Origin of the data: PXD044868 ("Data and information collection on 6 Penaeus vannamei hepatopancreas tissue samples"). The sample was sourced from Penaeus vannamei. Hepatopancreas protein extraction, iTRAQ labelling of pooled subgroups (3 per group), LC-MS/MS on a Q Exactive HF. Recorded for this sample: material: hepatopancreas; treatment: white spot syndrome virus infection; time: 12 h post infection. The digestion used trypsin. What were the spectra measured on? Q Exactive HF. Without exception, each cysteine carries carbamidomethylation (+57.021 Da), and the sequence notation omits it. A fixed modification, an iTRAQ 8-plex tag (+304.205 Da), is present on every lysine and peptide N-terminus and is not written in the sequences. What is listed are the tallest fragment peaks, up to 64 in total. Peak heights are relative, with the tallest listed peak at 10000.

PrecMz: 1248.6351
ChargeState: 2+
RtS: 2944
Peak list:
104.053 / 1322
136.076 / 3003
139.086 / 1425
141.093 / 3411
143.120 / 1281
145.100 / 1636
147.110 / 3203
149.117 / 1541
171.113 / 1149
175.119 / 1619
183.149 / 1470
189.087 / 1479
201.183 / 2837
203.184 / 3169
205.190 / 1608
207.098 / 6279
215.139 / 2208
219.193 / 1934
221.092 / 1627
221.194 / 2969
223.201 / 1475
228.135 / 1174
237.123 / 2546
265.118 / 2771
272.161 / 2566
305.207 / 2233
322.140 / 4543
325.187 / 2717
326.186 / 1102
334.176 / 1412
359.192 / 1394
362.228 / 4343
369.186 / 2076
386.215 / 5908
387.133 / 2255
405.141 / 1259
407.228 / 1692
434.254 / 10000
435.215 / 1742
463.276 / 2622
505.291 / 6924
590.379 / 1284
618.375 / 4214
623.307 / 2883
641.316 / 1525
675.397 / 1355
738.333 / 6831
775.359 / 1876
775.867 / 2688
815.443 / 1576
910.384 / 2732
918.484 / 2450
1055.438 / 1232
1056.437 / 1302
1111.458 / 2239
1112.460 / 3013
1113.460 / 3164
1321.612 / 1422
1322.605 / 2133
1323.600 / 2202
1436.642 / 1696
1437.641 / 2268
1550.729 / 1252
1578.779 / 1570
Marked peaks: 175.119 is y1 | 386.215 is y3 | 815.443 is y8 | 1578.779 is y15 | 434.254 is b1 | 505.291 is b2 | 618.375 is b3 | 675.397 is b4 | 918.484 is b7 | 369.186 is y3-NH3 | 590.379 is a3 | 228.135 is int. LGG | 272.161 is int. GLT | 325.187 is int. IPN | 359.192 is int. SGLT
First choice: EALGGADSGLTEFESATGIPNR (90%)
Modifications: only the fixed ones
Formula: C99[13C]7H170N29[15N]O39
Monoisotopic mass: 2495.2447 Da
Precursor mass error: +4.4 ppm
Bond coverage: 8 of 21
Order taken from the database: G5-D7, S8-E14, S15-I19, P20-N21